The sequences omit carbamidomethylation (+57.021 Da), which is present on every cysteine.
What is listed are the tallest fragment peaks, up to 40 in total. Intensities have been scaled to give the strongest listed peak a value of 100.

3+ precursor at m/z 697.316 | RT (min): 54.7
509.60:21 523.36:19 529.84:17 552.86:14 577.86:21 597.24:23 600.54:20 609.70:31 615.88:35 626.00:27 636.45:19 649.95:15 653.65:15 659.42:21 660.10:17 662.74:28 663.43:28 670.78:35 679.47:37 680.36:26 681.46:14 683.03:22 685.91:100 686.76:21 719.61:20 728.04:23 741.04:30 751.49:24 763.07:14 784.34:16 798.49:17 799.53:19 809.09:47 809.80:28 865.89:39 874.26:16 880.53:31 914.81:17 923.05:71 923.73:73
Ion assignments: [(523.36, "y(5)"), (636.45, "y(6) +L"), (751.49, "y(7) +D"), (880.53, "y(8) +E"), (552.86, "y(10)^2 +SH"), (609.70, "y(11)^2 +L"), (683.03, "y(12)^2 +F"), (809.09, "y(14)^2 +HD"), (865.89, "y(15)^2 +L"), (923.05, "y(16)^2 +D"), (615.88, "y(16)^3"), (670.78, "b(11)^2"), (728.04, "b(12)^2 +D"), (784.34, "b(13)^2 +L")]
Proposed sequence: NMDLHDFLSHEDLGSFGR (prob. 99%)
Chemical formula: C90H132N26O30S
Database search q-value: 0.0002
Precursor neutral mass: 2088.926 Da
Residues whose order the peaks leave open: N1-M2, H5-D6, S9-H10, G14-R18

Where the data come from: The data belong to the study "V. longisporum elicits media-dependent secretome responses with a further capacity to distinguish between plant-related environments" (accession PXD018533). Species sampled: Verticillium longisporum. Conditions of this sample: strain: Vl43; material: culture supernatant (exoproteome); medium: simulated xylem medium; time: 4 days in test medium after 4 days pre-culture. Protein digestion was performed with trypsin. Mass spectrometer LTQ Orbitrap Velos, fragmentation CID. The fragment scans are low resolution (about ±0.5 m/z).